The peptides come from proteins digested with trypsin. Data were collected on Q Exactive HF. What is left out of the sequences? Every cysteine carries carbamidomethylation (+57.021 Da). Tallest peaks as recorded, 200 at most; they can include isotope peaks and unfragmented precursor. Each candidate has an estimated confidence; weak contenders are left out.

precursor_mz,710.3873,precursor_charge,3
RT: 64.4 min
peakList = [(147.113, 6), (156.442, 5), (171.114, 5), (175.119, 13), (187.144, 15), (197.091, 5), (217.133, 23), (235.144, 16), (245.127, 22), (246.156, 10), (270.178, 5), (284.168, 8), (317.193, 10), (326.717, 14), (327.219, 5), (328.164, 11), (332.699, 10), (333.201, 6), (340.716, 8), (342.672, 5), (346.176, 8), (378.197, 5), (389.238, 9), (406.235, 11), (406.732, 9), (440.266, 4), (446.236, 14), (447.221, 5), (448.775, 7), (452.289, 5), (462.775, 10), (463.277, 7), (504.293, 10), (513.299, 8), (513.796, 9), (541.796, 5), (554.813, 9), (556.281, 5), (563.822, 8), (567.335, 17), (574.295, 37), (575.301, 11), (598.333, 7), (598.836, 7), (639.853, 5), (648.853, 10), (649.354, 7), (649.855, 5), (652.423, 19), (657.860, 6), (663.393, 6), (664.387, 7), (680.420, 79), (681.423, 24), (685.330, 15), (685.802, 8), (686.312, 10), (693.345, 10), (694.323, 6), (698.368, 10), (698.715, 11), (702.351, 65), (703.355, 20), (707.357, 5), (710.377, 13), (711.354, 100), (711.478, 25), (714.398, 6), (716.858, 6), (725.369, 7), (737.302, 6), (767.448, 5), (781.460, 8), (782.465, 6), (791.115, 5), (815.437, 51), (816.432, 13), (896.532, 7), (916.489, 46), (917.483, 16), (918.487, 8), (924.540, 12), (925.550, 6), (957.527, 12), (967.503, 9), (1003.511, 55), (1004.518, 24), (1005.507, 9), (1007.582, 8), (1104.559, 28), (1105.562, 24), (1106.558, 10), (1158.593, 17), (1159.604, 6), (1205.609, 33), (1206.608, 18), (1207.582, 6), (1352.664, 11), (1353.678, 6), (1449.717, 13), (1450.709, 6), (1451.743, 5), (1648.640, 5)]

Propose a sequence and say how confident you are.
1) KRNPALPFTTSTLQQEAAR - 99%

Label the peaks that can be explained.
175.119 = y1, 217.133 = int PF-CO, 245.127 = int PF, 246.156 = y2, 284.168 = b5^2+, 317.193 = y3, 328.164 = int PFT-H2O, 340.716 = b6^2+, 342.672 = y6-H2O^2+, 346.176 = int PFT, 389.238 = b7^2+, 446.236 = y4, 447.221 = int PFTT, 462.775 = b8^2+, 463.277 = b8^2+ iso1, 504.293 = b9-H2O^2+, 513.299 = b9^2+, 513.796 = b9^2+ iso1, 554.813 = b10-H2O^2+, 556.281 = y5-H2O, 563.822 = b10^2+, 567.335 = b5, 574.295 = y5, 575.301 = y5 iso1, 598.333 = b11-H2O^2+, 598.836 = b11-H2O^2+ iso1, 648.853 = b12-H2O^2+, 649.354 = b12-H2O^2+ iso1, 649.855 = b12-H2O^2+ iso2, 652.423 = a6, 657.860 = b12^2+, 663.393 = b6-NH3, 680.420 = b6, 681.423 = b6 iso1, 685.330 = y6-NH3, 702.351 = y6, 703.355 = y6 iso1, 714.398 = b13^2+, 716.858 = y13-NH3^2+, 725.369 = y13^2+, 815.437 = y7, 916.489 = y8, 924.540 = b8, 925.550 = b8 iso1, 1003.511 = y9, 1004.518 = y9 iso1, 1007.582 = b9-H2O, 1104.559 = y10, 1105.562 = y10 iso1, 1106.558 = y10 iso2, 1205.609 = y11, 1206.608 = y11 iso1, 1352.664 = y12, 1353.678 = y12 iso1, 1449.717 = y13, 1450.709 = y13 iso1

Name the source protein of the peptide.
DNA topoisomerase 1 (topA, A0ABM5LW71), residues 247 to 265.